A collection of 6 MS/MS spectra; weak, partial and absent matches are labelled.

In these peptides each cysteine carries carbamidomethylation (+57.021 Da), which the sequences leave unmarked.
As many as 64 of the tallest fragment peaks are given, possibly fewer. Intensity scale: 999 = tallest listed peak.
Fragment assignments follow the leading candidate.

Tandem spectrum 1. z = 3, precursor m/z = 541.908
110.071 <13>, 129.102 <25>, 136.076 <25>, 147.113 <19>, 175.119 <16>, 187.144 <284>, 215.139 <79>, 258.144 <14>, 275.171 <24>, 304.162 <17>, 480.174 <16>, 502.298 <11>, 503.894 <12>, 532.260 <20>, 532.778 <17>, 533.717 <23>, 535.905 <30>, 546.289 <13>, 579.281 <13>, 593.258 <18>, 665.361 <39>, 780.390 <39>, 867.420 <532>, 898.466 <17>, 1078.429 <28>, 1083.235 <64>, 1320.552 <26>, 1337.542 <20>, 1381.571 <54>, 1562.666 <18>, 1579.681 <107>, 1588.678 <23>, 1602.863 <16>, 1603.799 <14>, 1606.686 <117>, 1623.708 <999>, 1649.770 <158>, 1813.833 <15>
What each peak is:
175.119,y1
304.162,y2
546.289,y4
1381.571,y11
503.894,y12+++
1078.429,b9
1320.552,b11
535.905,prec-H2O+++
1623.708,prec
110.071,imm(H)
Shortlist:
1) NKHEAMITDLEER plus a calcium ion in place of two protons (+37.947 Da), site not determined - low

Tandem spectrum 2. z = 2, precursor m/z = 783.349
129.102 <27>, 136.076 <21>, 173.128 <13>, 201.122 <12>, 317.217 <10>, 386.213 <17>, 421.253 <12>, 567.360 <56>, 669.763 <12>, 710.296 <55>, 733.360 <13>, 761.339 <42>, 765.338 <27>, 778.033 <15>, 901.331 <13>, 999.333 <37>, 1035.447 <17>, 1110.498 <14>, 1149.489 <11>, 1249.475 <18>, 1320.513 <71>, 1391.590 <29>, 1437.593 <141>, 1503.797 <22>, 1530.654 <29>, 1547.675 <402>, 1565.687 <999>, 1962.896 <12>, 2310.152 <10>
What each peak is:
317.217,y3
567.360,y5
1035.447,y8
201.122,b2
999.333,b8
1249.475,b10
1320.513,b11
710.296,b12++
129.102,y1-H2O
173.128,a2
1565.687,prec
Shortlist:
1) SLTNDWEDHLAVK with a calcium ion in place of two protons (+37.947 Da) (unlocalised) - low

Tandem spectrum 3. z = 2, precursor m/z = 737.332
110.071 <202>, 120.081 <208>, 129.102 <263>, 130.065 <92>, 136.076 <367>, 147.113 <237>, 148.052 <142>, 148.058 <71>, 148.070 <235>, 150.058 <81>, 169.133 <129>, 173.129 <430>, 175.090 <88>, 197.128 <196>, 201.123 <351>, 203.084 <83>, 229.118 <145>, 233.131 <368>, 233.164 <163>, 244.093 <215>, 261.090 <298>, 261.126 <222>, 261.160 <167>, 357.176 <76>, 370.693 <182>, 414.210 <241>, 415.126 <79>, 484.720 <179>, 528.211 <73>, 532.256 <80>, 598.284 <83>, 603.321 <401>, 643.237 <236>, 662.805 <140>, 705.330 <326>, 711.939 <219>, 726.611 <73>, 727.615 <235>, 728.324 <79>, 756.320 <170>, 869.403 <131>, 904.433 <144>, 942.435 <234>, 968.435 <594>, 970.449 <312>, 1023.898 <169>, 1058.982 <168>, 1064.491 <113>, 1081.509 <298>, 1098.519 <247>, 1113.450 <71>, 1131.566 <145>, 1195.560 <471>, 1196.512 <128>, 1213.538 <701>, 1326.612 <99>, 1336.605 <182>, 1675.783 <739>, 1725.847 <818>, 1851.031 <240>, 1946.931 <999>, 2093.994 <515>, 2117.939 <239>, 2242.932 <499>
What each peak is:
150.058,y1
643.237,y5
756.320,y6
869.403,y7
970.449,y8
1213.538,y10
1326.612,y11
261.126,b2
968.435,b8
1081.509,b9
1195.560,b10
261.090,y2-H2O
1196.512,y10-NH3
197.128,b2-CH4SO
904.433,b8-CH4SO
1064.491,b9-NH3
1131.566,b10-CH4SO
233.131,a2
705.330,prec-CH4SO++
728.324,prec-H2O++
357.176,internal LDQ
Shortlist:
1) M(+15.99)LDQTLLDLNEM with a sodium ion in place of a proton (+21.982 Da); the site is not settled - high
Protein match: Isoform 2 of Tropomyosin alpha-3 chain (TPM3, P06753-2)

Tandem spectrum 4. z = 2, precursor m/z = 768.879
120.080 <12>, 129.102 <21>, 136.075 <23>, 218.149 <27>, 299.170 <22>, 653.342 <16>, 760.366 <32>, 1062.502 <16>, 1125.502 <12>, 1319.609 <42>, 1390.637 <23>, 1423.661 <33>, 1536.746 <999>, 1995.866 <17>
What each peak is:
218.149,y2
1125.502,y9
1423.661,y12
299.170,b3
1062.502,b9
1319.609,b11
1390.637,b12
129.102,y1-H2O
760.366,prec-NH3++
1536.746,prec
Shortlist:
1) IGQLEEQLEQEAK, carrying a sodium ion in place of a proton (+21.982 Da) at an undetermined site - high
Protein match: Myosin-10 (MYH10, P35580)

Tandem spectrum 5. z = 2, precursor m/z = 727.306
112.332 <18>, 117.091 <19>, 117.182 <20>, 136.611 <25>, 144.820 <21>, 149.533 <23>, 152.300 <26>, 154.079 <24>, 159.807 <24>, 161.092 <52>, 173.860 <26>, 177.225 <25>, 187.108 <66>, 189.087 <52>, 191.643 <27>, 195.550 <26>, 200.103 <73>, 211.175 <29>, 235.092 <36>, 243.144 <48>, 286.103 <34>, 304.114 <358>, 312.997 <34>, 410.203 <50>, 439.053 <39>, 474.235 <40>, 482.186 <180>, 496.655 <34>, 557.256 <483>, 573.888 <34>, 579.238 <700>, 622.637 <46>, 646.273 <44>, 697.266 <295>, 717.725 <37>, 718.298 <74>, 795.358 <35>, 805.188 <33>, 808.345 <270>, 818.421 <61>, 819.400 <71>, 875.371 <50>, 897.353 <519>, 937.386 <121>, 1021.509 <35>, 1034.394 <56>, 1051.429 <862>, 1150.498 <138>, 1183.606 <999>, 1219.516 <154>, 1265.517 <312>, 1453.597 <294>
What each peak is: no ion series assigned
Shortlist: unknown

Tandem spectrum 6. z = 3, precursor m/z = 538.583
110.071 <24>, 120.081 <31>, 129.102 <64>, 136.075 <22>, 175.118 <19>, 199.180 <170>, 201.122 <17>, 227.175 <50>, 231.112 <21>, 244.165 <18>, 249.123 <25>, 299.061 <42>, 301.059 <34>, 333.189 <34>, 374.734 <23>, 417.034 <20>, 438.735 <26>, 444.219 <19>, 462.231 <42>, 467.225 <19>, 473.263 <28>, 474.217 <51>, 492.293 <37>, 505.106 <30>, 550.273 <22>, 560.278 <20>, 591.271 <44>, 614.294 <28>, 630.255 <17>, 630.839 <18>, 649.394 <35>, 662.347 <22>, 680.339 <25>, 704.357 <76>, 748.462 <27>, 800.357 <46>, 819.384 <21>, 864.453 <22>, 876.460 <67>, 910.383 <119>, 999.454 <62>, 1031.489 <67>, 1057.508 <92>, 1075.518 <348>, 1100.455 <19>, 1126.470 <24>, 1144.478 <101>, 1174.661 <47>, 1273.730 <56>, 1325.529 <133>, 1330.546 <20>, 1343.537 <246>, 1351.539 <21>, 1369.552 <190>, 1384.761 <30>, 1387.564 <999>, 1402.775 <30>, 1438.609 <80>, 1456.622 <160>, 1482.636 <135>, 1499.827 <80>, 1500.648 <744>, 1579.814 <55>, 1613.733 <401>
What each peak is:
175.118,y1
333.189,y3
462.231,y4
591.271,y5
704.357,y6
819.384,y7
630.255,y11++
1330.546,y12
1387.564,y13
1500.648,y14
227.175,b2
910.383,b9
444.219,y4-H2O
1369.552,y13-H2O
1482.636,y14-H2O
199.180,a2
1613.733,prec
Shortlist:
1) ILGADTSVDLEETGR plus a calcium ion in place of two protons (+37.947 Da), site not determined - high
Protein match: ATP synthase F(1) complex subunit alpha, mitochondrial (ATP5F1A, P25705)

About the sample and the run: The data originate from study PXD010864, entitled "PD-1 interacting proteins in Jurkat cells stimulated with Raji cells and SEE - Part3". Sampled organism(s): Homo sapiens. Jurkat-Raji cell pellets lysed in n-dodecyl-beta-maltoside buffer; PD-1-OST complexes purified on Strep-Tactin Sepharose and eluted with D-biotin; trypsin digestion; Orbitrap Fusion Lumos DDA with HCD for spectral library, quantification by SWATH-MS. Proteins were proteolysed with trypsin. Data were collected on Orbitrap Fusion Lumos. Fragments with a clear isotope pattern were recalculated as singly charged ions.